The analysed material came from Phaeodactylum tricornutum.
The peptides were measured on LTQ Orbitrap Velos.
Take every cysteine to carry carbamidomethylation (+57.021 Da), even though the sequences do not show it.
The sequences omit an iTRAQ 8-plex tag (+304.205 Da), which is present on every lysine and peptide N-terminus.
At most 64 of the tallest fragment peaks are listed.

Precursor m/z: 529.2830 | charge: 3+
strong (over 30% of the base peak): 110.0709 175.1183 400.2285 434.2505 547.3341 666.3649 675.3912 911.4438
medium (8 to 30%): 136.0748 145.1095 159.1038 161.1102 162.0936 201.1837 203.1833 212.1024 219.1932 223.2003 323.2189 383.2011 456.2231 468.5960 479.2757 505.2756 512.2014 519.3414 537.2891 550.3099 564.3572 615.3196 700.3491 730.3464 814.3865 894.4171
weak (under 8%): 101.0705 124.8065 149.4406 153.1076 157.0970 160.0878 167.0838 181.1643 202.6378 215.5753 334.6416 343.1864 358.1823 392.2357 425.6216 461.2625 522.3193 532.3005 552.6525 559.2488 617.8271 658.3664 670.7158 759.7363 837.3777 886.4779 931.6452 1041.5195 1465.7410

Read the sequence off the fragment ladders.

The precursor ion (m/z 529.2830, charge 3+) has a neutral mass of 1584.827 Da.

y series, reading in from the C-terminus, initial value water plus a proton (19.018):
y1 175.1183: +156.1005 = R
y3 400.2285: +225.1102 = tentatively P + Q, order unknown
y4 537.2891: +137.0606 = H
y5 700.3491: +163.0600 = Y
y6 814.3865: +114.0374 = N
y7 911.4438: +97.0573 = P
Final y -> MH+: 674.39 = an unassigned stretch

With a proton (1.007) as the starting point, the b ladder from the N-terminus reads:
b1 434.2505: +433.2432 = E with the terminal +304.21
b2 547.3341: +113.0836 = L/I
b3 675.3912: +128.0571 = Q
b5 886.4779: +211.0867 = tentatively N + P, order unknown

Result: ELQPNYH[225.1102 Da]R, incomplete where a mass is shown. L is written for L/I.

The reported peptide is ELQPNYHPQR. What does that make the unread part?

225.1102 = PQ (calculated 225.111)
Peptide mass: 1584.832 Da (calculated).

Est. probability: 0.99
Peak identities: {"y1": 175.1183, "y3": 400.2285, "y4": 537.2891, "y5": 700.3491, "y6": 814.3865, "y7": 911.4438, "y7++": 456.2231, "b1": 434.2505, "b2": 547.3341, "b3": 675.3912, "b5": 886.4779, "y3-NH3": 383.2011, "y7-NH3": 894.4171, "b3-NH3": 658.3664, "a2": 519.3414, "int(PN)": 212.1024, "Imm-Q": 101.0705, "Imm-H": 110.0709, "Imm-Y": 136.0748}